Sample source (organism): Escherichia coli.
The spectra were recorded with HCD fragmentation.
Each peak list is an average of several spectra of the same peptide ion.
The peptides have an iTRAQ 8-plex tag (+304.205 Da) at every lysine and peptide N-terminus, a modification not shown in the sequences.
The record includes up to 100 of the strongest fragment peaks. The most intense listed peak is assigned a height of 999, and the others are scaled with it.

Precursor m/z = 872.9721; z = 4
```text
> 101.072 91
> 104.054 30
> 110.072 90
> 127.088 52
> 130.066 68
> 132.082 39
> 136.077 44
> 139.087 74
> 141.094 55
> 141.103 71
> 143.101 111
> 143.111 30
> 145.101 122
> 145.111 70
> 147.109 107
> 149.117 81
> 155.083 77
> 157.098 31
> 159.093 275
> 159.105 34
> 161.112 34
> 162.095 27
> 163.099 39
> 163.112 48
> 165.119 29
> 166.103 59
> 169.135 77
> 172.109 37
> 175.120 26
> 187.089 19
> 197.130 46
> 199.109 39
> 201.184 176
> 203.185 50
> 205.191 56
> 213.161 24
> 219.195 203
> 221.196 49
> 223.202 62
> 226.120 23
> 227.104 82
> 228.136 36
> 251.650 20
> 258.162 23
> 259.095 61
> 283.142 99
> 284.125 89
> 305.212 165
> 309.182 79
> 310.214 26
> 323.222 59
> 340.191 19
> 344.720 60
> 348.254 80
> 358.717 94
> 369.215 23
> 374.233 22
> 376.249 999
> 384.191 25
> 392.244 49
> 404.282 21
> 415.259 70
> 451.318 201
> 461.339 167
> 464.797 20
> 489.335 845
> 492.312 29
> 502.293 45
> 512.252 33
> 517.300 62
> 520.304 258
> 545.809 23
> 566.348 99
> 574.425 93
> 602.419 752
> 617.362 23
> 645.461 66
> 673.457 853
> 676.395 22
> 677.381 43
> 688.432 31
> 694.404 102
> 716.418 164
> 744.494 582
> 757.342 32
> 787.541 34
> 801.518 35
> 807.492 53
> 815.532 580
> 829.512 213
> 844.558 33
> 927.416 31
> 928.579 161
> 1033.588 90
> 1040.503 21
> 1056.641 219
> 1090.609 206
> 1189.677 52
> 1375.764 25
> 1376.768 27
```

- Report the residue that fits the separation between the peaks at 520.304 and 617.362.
  It works out to 97.058, which fits proline (P) (residue mass 97.053).

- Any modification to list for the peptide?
  None to report.

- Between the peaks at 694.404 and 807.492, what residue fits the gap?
  The gap amounts to 113.088; the matching residue is leucine or isoleucine (L/I) at residue mass 113.084.

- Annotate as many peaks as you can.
  imm Q 101.07, imm M 104.05, imm W 159.09, QPG internal 283.14, GPE internal 284.13, whole tag 305.21, PVL internal 310.21, PEI internal 340.19, PGQT internal 384.19, b_1 392.24, y_1 451.32, a_2 492.31, b_2-H2O 502.29, PGQTGA internal 512.25, y_6^2 517.30, b_2 520.30, y_7^2 545.81, y_2 566.35, b_3 617.36, y_3-H2O 676.40, y_3-NH3 677.38, a_4 688.43, y_3 694.40, b_4 716.42, a_5 801.52, y_4 807.49, b_5 829.51, b_6 928.58, y_6 1033.59, b_7 1056.64, y_7 1090.61, y_8 1189.68, y_9 1375.76, y_9 isotope 1376.77

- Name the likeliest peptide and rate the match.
  SQPVLVQPGQTGAMNSTLWVGPEIQDK (prob. 0.99)

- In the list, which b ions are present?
  b1, b2, b3, b4, b5, b6 and b7.

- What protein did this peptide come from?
  Membrane protein insertase YidC (yidC, P25714), residues 290 to 316.

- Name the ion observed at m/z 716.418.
  m/z 716.418 = b_4; the first 4 residues (SQPV), charge 1+.

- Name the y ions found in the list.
  y1, y2, y3, y4, y6, y7, y8 and y9.